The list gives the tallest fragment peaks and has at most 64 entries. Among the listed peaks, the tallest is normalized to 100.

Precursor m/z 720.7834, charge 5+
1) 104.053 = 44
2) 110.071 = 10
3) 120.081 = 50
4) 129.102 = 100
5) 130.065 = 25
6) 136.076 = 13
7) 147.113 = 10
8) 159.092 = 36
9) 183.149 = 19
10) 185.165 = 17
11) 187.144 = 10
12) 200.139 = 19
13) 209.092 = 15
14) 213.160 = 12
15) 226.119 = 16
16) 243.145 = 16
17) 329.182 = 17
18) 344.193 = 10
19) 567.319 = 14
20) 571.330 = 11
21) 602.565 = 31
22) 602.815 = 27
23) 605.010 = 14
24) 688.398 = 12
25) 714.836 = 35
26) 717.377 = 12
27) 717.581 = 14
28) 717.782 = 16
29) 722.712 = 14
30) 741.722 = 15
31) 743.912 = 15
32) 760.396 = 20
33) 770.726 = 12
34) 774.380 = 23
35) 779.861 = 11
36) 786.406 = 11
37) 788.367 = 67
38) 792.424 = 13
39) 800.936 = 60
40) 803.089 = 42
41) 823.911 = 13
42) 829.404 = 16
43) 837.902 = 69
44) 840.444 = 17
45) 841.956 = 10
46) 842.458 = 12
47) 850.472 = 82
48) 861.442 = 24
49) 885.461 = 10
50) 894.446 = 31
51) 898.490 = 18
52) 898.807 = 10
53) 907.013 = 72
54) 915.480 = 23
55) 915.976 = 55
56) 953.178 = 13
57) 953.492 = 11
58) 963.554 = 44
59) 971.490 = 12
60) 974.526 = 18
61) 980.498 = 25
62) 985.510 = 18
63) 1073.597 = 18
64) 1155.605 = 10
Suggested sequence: NKTIFTPHVDCGDFVIIVNADKVVLTGNKENAK (prob. 90%)
Modified residues: none
Elemental formula: C160H259N43O49S
Monoisotopic mass: 3598.8818 Da
Mass error: -0.3 ppm
Intensity explained: 60%
Observed mass: 3598.881 Da
Fragment ions: 129.102 y1-H2O; 850.472 y16++; 907.013 y17++; 837.902 b15++; 788.367 b14++; 800.936 y15++; 120.081 immonium F; 963.554 y18++; 714.836 b13++; 894.446 b16++; 861.442 y8; 760.396 y7; 200.139 y2-H2O; 1073.597 y10; 974.526 y9; 185.165 internal-VI-CO; 226.119 b2-NH3; 717.782 p-NH3^5 iso2; 243.145 b2; 743.912 y14++; 717.581 p-NH3^5 iso1; 605.010 y17+++; 567.319 y16+++; 792.424 y15-NH3++; 842.458 y16-NH3++ iso1; 213.160 internal-VI; 717.377 p-NH3^5; 779.861 b14-NH3++; 841.956 y16-NH3++; 110.071 immonium H; 344.193 b3; 147.113 y1

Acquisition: The sample originates from Akkermansia muciniphila ATCC BAA-835. The sample: strain: MucT (ATCC BAA-835); material: cells; medium: basal medium; treatment: vehicle control; time: 21 h. Cleaved with trypsin. Tandem mass spectra were obtained on Orbitrap Exploris 480 by means of HCD fragmentation.